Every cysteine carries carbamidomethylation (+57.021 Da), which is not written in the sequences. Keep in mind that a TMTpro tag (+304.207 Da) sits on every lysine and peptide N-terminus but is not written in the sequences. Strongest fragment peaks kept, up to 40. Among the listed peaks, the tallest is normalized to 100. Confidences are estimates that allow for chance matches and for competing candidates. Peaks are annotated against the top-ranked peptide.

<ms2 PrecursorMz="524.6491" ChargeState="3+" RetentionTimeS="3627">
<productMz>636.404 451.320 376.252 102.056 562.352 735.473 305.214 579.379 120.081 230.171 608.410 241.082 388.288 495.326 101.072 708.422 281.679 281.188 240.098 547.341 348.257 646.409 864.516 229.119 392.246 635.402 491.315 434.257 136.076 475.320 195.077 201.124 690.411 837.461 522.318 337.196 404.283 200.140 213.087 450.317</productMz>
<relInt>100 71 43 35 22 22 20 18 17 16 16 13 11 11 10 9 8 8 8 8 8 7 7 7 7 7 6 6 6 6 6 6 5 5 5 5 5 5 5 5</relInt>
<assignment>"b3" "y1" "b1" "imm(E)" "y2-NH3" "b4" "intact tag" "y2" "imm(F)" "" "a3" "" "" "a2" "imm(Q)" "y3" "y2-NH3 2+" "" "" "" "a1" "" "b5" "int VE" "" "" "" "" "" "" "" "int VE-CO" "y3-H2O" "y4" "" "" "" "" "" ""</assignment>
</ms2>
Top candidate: AFLVEEQK
Probability: 99%
Theoretical neutral mass: 1570.9216 Da; Precursor error: +2.5 ppm; Explained intensity: 75%; Bonds covered: 6 of 7; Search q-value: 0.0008; Observed mass: 1570.925 Da; Order not fixed by the main ion series: F2-L3

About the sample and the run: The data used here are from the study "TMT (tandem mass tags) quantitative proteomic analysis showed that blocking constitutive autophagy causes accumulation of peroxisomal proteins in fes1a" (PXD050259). Sample from Arabidopsis thaliana. Recorded for this sample: material: seedlings; medium: MS solid medium. Proteins were proteolysed with trypsin. Data were collected with HCD fragmentation on Q Exactive HF.